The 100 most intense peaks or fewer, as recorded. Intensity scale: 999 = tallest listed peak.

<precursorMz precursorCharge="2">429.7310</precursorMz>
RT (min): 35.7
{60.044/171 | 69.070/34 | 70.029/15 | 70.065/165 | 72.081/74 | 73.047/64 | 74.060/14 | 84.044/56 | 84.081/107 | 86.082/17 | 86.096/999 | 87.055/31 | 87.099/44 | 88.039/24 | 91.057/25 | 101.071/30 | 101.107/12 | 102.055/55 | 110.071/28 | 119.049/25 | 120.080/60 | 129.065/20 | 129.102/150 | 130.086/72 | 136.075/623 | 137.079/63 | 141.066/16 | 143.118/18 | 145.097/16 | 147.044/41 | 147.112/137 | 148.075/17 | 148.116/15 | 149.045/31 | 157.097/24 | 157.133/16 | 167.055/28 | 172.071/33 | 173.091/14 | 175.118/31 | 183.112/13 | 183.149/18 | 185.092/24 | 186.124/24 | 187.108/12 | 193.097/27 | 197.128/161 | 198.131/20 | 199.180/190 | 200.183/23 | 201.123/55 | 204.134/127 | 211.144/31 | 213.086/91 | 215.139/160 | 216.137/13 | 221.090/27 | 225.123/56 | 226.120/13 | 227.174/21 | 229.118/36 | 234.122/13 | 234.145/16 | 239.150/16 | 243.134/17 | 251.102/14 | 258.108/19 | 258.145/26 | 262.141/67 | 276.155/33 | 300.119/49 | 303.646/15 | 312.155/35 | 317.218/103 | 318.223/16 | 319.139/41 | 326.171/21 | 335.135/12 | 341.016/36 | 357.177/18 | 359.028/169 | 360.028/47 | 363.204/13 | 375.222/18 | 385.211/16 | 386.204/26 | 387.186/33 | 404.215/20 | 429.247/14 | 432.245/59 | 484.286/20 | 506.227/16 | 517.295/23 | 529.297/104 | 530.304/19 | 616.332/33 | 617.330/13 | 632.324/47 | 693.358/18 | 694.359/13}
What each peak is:
147.112: y1
204.134: y2
317.218: y3
432.245: y4
529.297: y5
616.332: y6
243.134: b2
129.102: y1-H2O
130.086: y1-NH3
186.124: y2-H2O
187.108: y2-NH3
225.123: b2-H2O
312.155: b3-H2O
102.055: a1
215.139: a2
300.119: SPD internal
326.171: PDL internal
60.044: immonium S
70.065: immonium P
84.044: immonium E-H2O
84.081: immonium K-NH3
86.096: immonium L/I
88.039: immonium D
101.107: immonium K
87.099: immonium L/I isotope
148.116: y1 isotope
318.223: y3 isotope
530.304: y5 isotope
617.330: y6 isotope
Best hit: ELSPDLGK
ID confidence: almost certain, 99%
PTMs: none
Monoisotopic mass: 857.4494 Da
Cleavages seen: 6 of 7
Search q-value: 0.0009
Protein: E3 ISG15--protein ligase HERC5 (HERC5, Q9UII4)
Position in protein: 808-815
Protein's organism: Homo sapiens
Observed mass: 857.447 Da
Stretches of unproven order: E1-L2

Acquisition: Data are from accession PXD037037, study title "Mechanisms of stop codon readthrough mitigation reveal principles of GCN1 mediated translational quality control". Species in the dataset: Caenorhabditis elegans and Homo sapiens. The digest was prepared with trypsin. How were the spectra acquired? On Q Exactive HF, using HCD.